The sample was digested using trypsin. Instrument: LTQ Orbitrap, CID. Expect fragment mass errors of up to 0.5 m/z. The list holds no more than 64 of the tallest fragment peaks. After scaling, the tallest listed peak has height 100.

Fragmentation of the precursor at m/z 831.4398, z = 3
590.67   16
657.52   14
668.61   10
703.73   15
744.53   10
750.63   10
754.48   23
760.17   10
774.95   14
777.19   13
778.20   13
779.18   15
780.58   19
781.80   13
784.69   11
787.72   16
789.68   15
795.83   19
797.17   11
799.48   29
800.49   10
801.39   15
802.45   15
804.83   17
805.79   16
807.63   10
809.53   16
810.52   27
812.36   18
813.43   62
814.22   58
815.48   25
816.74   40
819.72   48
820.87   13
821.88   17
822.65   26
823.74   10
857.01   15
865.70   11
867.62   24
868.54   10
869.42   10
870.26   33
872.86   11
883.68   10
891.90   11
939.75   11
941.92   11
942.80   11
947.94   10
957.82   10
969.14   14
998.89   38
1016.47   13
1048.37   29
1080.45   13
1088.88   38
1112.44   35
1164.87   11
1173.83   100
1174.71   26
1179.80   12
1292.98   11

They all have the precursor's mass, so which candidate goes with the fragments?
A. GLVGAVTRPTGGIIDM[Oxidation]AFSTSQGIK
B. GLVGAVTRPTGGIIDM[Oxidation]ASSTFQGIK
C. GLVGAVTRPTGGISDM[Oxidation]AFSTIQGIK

Candidate B: GLVGAVTRPTGGIIDM[Oxidation]ASSTFQGIK.

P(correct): 99%
Identified fragments: [(590.67, "b13^2"), (657.52, "y12^2"), (754.48, "b8"), (778.20, "b16^2"), (780.58, "y7"), (813.43, "b17^2"), (857.01, "b18^2"), (867.62, "y8"), (868.54, "y8 iso1"), (870.26, "y17^2"), (998.89, "y19^2"), (1048.37, "y20^2"), (1088.88, "b22^2"), (1112.44, "y22^2"), (1173.83, "b24^2"), (1179.80, "b13"), (1292.98, "b14")]